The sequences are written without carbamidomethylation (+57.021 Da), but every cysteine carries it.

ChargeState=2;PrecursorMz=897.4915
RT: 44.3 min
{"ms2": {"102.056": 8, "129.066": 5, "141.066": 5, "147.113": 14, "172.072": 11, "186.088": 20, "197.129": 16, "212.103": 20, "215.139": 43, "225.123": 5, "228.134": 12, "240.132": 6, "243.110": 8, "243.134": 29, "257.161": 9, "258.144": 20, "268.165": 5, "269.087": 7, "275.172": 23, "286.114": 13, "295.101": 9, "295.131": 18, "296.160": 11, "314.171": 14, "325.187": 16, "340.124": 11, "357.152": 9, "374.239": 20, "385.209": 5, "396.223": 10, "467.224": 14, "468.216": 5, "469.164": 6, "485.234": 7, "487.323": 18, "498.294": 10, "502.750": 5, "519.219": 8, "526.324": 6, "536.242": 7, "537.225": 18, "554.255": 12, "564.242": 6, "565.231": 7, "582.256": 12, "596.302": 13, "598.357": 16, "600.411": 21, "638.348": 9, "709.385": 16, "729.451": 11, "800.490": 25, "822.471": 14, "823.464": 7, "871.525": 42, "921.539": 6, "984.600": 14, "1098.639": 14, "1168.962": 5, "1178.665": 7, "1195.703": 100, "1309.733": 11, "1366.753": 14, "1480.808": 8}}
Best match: none found
Precursor neutral mass: 1792.968 Da

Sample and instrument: The proteins had been digested by trypsin. The measurements used Q Exactive HF as the mass spectrometer and HCD for fragmentation.